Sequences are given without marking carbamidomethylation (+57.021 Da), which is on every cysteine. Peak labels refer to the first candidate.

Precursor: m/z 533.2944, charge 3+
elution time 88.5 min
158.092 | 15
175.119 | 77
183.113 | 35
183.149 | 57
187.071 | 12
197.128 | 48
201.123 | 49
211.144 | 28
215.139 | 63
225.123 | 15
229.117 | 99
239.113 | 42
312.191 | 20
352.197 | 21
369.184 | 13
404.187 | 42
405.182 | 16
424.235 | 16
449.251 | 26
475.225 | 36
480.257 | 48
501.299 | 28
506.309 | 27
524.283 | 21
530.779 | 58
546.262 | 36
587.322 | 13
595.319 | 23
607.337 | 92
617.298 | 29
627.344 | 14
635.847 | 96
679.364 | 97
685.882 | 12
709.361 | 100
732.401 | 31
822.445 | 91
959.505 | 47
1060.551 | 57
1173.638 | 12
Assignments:
175.119: y1
524.283: y4
595.319: y5
709.361: y6
822.445: y7
959.505: y8
480.257: y8 2+
1060.551: y9
530.779: y9 2+
1173.638: y10
587.322: y10 2+
635.847: y11 2+
424.235: y11 3+
229.117: b2
158.092: y1-NH3
201.123: a2
183.149: int PI-CO
197.128: int VP
211.144: int PI
215.139: int IT
239.113: int TH
312.191: int PIT
352.197: int ITH
449.251: int PITH
Best match: LDVPITHINASYVR (confidence 99%)
PTMs: none; Monoisotopic mass: 1596.8624 Da; Mass error: -0.6 ppm; Cleavages seen: 10 of 13; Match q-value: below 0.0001; Source protein: Amino acid synthesis family protein (SPO0827, Q5LV75); Position in protein: 132-145; Measured neutral mass: 1596.861 Da; Residues the ladder does not order: L1-D2, S11-V13
Likely interfering peptide: ADYSAEVGALAAAGGDR/3 at m/z 531.92, with b2 187.071, y4 404.187, y5 475.225, y6 546.262, y7 617.298

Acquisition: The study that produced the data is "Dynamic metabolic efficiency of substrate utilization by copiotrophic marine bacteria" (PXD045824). The study covers Alteromonas macleodii and Ruegeria pomeroyi DSS-3. Protein cleavage by trypsin. What were the spectra measured on? Orbitrap Fusion.